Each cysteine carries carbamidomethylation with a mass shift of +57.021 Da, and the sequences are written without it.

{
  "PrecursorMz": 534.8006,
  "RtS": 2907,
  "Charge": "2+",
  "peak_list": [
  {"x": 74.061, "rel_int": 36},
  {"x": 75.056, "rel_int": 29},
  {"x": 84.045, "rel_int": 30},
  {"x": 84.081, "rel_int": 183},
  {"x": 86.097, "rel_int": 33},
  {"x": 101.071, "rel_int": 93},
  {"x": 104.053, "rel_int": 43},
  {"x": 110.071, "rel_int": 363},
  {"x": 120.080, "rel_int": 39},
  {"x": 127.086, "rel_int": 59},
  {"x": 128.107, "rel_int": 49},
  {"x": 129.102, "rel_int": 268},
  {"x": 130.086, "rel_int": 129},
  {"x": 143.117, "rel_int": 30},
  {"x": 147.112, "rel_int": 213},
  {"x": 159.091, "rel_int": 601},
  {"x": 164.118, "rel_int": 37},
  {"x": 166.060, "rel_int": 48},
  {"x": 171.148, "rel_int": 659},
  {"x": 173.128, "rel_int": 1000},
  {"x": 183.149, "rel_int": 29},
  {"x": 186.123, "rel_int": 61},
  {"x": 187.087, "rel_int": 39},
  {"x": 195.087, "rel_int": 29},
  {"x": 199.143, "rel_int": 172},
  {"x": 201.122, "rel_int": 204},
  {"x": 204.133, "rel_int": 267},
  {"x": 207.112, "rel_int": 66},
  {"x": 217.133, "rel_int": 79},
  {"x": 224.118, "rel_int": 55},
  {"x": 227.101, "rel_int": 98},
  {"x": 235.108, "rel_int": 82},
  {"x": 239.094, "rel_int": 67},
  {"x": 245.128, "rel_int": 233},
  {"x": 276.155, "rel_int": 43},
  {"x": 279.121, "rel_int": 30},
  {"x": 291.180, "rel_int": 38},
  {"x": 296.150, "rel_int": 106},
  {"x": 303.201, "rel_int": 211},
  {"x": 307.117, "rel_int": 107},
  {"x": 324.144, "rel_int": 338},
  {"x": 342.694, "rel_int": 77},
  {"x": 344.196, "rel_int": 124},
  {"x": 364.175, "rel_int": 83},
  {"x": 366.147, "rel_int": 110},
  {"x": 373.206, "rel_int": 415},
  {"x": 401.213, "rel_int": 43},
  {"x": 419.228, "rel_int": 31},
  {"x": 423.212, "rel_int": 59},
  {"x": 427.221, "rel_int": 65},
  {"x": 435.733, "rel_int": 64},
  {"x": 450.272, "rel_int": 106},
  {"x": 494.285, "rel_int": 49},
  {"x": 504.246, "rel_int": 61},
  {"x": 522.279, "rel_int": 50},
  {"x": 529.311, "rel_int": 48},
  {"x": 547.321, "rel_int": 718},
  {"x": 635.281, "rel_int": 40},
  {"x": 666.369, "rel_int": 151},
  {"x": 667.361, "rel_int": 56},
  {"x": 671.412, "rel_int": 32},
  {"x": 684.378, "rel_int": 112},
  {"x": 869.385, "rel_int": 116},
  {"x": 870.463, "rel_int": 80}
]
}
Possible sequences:
* VVWHPFVGK, 0.99
Mods: none | Formula: C54H77N13O10 | Calculated monoisotopic mass: 1067.5916 Da | Mass error: -4.7 ppm | Backbone bonds with an ion: 7 of 8 | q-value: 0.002 | Protein match: Rhamnogalacturonan lyase domain-containing protein (NITMOv2_3655, A0A0K2GHF5) | Position in protein: 234-242 | Protein's organism: Nitrospira moscoviensis | Measured neutral mass: 1067.587 Da
Ions assigned:
147.112,y(1)+
204.133,y(2)+
303.201,y(3)+
450.272,y(4)+
547.321,y(5)+
684.378,y(6)+
342.694,y(6)++
870.463,y(7)+
435.733,y(7)++
199.143,b(2)+
522.279,b(4)+
129.102,y(1)-H2O+
130.086,y(1)-NH3+
186.123,y(2)-H2O+
427.221,y(7)-NH3++
171.148,a(2)+
494.285,a(4)+
217.133,int(PF-CO)
245.128,int(PF)
296.150,int(WH-CO)
324.144,int(WH)
344.196,int(PFV)
423.212,int(VWH)
84.081,Imm-K-NH3
110.071,Imm-H
120.080,Imm-F
159.091,Imm-W

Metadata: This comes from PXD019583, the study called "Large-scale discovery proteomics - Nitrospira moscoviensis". Sample origin: Nitrospira moscoviensis. Conditions of this sample: run type: fraction series; strain: M-1; genome: NZ_CP011801.1; material: cells; medium: NOB mineral salts medium with nitrite; setting: membrane bioreactor, steady state; extract: soluble protein fraction, high pH reversed-phase fractionated; fraction: high pH fraction 8. The protein sample was treated with trypsin for digestion. Spectra were acquired on Q Exactive.